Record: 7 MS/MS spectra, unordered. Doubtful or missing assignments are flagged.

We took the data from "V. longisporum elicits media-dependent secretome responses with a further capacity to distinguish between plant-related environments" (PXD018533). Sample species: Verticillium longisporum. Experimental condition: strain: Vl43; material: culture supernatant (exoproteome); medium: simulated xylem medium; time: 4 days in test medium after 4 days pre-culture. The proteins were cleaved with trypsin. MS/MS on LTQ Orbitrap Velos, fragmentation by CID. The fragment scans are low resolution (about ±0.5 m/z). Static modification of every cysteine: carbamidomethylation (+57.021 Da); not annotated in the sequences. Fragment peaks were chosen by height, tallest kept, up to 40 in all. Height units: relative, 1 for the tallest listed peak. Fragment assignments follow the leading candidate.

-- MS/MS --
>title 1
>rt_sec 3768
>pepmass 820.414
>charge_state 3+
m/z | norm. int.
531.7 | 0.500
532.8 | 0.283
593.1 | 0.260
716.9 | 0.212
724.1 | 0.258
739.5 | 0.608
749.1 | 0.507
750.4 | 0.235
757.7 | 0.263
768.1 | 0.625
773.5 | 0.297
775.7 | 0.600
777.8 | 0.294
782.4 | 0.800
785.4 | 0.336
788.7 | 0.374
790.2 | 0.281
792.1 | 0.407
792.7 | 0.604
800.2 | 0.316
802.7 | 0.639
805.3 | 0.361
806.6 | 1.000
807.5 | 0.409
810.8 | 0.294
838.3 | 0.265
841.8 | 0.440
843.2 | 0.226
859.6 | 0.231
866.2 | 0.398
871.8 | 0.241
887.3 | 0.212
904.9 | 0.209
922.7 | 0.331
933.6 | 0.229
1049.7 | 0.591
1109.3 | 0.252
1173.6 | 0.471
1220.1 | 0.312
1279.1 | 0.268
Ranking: not identified

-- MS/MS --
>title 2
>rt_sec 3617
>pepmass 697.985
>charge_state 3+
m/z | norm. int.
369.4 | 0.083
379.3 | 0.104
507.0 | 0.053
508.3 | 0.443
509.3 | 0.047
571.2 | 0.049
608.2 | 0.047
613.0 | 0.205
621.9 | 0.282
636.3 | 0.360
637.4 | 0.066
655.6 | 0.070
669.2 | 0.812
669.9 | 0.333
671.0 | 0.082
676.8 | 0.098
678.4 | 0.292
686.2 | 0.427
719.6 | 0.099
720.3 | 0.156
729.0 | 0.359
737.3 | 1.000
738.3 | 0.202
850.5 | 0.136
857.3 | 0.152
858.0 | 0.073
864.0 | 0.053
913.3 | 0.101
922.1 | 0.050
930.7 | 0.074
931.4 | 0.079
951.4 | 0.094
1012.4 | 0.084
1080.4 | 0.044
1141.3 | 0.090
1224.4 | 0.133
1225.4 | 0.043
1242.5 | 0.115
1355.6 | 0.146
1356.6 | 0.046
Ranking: no peptide assigned

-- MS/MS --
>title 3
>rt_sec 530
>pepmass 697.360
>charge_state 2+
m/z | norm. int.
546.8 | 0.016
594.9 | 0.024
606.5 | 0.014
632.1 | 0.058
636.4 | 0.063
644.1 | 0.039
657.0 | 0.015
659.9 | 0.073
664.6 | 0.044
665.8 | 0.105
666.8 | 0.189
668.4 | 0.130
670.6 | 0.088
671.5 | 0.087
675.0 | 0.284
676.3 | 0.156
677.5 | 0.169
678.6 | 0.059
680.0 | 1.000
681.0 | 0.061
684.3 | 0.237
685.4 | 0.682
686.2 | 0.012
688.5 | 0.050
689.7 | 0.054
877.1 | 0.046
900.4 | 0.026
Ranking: unassigned

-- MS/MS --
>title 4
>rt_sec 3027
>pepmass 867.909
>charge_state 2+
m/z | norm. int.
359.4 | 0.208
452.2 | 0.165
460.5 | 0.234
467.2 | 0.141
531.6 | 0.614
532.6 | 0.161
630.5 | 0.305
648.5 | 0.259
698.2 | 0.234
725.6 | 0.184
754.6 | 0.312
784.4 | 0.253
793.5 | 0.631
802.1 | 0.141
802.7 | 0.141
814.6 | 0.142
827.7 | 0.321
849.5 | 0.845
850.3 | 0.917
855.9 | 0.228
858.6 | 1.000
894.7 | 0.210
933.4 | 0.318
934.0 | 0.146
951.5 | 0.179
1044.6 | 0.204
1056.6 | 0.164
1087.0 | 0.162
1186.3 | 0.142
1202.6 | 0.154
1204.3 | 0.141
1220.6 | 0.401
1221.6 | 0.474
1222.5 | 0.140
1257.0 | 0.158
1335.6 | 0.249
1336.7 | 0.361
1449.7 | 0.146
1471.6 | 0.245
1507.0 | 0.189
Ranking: no confident match

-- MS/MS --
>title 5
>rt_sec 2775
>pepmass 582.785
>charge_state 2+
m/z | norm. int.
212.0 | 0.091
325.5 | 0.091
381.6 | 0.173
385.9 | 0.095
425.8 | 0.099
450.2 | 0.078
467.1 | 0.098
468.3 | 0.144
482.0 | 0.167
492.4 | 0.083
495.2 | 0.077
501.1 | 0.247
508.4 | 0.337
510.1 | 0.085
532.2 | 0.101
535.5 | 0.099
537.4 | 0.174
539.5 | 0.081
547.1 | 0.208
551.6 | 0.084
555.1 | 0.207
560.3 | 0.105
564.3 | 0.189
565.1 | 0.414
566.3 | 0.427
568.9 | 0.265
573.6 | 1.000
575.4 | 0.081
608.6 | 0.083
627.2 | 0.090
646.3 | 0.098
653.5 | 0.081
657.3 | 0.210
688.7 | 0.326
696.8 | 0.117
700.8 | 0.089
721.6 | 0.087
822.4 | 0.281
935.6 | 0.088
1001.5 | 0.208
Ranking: none found

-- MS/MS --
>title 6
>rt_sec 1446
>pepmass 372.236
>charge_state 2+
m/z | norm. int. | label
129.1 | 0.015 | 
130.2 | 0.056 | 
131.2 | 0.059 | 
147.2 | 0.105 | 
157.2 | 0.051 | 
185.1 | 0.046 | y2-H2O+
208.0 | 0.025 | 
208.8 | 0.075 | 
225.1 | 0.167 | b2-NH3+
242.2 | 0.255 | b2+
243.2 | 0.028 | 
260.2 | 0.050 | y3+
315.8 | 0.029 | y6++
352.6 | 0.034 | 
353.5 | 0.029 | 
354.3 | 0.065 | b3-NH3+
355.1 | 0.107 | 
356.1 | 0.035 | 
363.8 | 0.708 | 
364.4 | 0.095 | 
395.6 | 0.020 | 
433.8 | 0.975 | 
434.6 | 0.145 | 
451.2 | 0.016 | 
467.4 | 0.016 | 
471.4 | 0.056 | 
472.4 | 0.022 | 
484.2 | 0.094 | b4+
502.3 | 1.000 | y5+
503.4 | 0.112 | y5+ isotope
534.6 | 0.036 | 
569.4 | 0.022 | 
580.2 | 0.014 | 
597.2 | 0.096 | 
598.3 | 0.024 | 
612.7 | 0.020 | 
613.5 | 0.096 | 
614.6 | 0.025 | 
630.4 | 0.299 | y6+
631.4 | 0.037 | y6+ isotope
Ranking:
- LKELGAI (tentative)
- LAGEILK (doubtful)
Different peptides fit this precursor.

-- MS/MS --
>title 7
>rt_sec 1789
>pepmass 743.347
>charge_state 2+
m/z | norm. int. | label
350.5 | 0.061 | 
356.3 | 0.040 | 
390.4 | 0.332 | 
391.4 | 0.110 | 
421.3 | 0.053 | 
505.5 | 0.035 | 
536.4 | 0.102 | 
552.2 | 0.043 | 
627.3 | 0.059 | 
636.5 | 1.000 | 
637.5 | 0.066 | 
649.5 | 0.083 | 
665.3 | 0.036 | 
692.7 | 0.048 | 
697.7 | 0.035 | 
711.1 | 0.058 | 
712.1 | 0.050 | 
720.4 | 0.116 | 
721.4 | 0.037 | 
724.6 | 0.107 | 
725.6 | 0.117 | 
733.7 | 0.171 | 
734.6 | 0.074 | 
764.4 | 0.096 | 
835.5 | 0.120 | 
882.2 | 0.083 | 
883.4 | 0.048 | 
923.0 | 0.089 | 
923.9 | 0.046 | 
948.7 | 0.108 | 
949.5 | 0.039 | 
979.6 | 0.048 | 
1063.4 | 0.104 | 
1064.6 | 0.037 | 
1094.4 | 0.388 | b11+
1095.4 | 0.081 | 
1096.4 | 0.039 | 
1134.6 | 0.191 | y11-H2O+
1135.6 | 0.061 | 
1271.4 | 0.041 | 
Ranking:
- MMAGMAKKMGGNMK (tentative)
- FNCPSDYLVDVR at M+1 (doubtful)
Different peptides fit this precursor.